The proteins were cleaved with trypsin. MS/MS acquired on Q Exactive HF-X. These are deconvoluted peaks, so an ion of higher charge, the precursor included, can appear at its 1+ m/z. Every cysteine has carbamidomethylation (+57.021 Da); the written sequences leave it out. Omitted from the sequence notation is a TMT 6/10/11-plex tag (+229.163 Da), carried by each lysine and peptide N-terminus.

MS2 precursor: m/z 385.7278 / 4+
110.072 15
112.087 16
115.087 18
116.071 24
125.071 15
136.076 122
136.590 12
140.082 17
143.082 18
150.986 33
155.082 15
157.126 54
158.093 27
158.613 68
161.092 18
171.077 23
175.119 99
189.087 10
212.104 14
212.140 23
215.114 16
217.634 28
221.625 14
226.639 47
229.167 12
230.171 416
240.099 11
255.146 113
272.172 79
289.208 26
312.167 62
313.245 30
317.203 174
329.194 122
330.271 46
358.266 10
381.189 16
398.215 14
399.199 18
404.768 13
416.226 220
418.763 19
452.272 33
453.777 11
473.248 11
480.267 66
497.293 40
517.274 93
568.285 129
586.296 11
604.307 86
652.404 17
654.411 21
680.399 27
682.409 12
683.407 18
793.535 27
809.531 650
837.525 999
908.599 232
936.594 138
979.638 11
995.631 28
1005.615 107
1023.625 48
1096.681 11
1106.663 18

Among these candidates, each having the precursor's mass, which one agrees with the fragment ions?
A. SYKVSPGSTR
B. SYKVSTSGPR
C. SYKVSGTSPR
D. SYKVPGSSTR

Answer: B
Matched b and y ion counts: 8 for A, 12 for B, 10 for C and 6 for D.

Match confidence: 99%
Fragment assignments: [(837.525, "b3"), (809.531, "a3"), (230.171, "whole tag"), (908.599, "a4"), (416.226, "y4"), (317.203, "b1"), (936.594, "b4"), (136.076, "immonium Y"), (329.194, "y3"), (255.146, "y2-NH3"), (1005.615, "b5-H2O"), (175.119, "y1"), (517.274, "y5"), (604.307, "y6"), (272.172, "y2"), (480.267, "b2"), (312.167, "y3-NH3"), (1023.625, "b5"), (452.272, "a2"), (995.631, "a5"), (158.093, "y1-NH3"), (289.208, "a1"), (171.077, "ST-H2O internal"), (399.199, "y4-NH3"), (161.092, "ST-CO internal"), (1106.663, "b6-H2O"), (112.087, "immonium R-NH3"), (155.082, "GP internal"), (398.215, "y4-H2O"), (136.590, "y2++"), (586.296, "y6-H2O"), (189.087, "ST internal")]